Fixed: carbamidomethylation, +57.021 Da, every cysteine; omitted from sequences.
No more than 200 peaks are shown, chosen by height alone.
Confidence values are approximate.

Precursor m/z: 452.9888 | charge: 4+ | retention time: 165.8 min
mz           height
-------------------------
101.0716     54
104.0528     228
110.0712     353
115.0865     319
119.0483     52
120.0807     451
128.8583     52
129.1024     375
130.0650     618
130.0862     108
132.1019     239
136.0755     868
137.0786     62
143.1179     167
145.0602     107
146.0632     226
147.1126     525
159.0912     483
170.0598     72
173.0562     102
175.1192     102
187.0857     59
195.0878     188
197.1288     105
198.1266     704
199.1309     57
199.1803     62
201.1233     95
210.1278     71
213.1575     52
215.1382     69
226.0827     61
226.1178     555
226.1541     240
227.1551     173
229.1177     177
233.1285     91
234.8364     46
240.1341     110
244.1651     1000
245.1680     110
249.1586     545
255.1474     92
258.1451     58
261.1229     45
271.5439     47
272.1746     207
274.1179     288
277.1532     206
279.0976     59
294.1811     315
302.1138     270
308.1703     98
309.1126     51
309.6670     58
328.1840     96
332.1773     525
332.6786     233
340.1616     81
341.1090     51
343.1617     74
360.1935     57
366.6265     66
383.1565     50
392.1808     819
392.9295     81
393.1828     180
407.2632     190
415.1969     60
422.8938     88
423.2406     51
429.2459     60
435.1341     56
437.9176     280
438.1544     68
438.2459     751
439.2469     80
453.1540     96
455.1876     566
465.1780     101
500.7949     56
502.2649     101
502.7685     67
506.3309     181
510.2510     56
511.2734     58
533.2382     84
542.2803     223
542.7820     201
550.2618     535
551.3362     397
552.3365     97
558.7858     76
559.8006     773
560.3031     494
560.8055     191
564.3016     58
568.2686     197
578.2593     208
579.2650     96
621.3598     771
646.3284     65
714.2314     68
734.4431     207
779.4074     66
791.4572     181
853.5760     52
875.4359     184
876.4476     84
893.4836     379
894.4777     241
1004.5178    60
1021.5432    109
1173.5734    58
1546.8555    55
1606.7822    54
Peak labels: [(147.1126, "y1"), (244.1651, "y2"), (438.2459, "y4"), (893.4836, "y8"), (1021.5432, "y9"), (511.2734, "y9++"), (559.8006, "y10++"), (277.1532, "b2"), (392.1808, "b3"), (578.2593, "b4"), (129.1024, "y1-H2O"), (130.0862, "y1-NH3"), (226.1541, "y2-H2O"), (1004.5178, "y9-NH3"), (502.2649, "y9-H2O++"), (249.1586, "a2"), (550.2618, "a4"), (308.1703, "LGH internal"), (340.1616, "PQN internal"), (343.1617, "NDL internal"), (415.1969, "DWI internal"), (455.1876, "PQND internal"), (465.1780, "YDW internal"), (568.2686, "PQNDL internal"), (101.0716, "Imm-Q"), (110.0712, "Imm-H"), (136.0755, "Imm-Y"), (159.0912, "Imm-W"), (137.0786, "Imm-Y isotope"), (245.1680, "y2 isotope"), (393.1828, "b3 isotope"), (439.2469, "y4 isotope"), (502.7685, "y9-H2O++ isotope"), (560.3031, "y10++ isotope"), (560.8055, "y10++ 2nd isotope"), (579.2650, "b4 isotope")]
First choice: LYDWIPQNDLLGHPK
Probability: 0.99
Mods: none
Mass error: +0.2 ppm
Matched intensity: 47%
Protein match: UDP-glucuronosyltransferase 2A3 (UGT2A3, Q6UWM9)
Location: 351-365
Species: Homo sapiens
Order not shown by the fragments: L1-Y2, N8-L11, G12-H13

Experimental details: Biological source: Homo sapiens. Sample conditions: material: colorectal tissue, microdissected cells (FFPE); clinical group: normal mucosa. Protein cleavage by trypsin. The technique used to fragment the peptides was HCD.